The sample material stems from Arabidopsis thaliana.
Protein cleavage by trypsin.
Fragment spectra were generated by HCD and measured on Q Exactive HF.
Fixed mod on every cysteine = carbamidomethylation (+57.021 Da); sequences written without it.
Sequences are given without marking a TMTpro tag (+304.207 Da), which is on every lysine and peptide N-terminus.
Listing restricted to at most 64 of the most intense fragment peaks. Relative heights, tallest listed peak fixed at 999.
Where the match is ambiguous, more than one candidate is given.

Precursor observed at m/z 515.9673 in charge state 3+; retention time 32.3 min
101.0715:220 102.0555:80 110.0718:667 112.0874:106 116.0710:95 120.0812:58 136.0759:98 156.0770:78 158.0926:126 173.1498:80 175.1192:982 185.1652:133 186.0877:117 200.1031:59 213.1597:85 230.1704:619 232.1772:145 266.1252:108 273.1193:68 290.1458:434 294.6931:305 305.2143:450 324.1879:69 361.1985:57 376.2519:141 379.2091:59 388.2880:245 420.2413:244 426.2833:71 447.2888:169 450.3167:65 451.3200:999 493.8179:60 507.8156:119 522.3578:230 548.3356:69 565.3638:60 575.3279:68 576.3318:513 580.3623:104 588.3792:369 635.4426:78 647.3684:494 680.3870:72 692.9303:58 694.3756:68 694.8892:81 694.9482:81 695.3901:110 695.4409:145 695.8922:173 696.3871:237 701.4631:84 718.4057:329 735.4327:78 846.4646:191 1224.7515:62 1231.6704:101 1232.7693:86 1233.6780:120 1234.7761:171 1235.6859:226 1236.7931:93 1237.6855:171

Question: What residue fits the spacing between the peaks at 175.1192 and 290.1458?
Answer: The residue matching the gap of 115.0266 is aspartate (D), residue mass 115.0269.

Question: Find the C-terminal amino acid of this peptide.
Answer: Arginine, written R.

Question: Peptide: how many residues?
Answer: Residues: 8.

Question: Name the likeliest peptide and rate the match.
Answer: GKGYLEDR [95%]

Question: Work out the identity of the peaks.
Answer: 175.1192 y1 +R | 290.1458 y2 +D | 426.2833 b3²⁺ +GKG | 507.8156 b4²⁺ +Y | 158.0926 y1-NH3 | 273.1193 y2-NH3 | 102.0555 immonium E | 112.0874 immonium R-NH3 | 136.0759 immonium Y | 305.2143 whole tag
Apparently also in the isolation window: AAEAAQLHK [z=3] - 447.2888 b2 | 451.3200 y1 | 576.3318 b3 | 588.3792 y2 | 647.3684 b4 | 701.4631 y3 | 718.4057 b5 | 846.4646 b6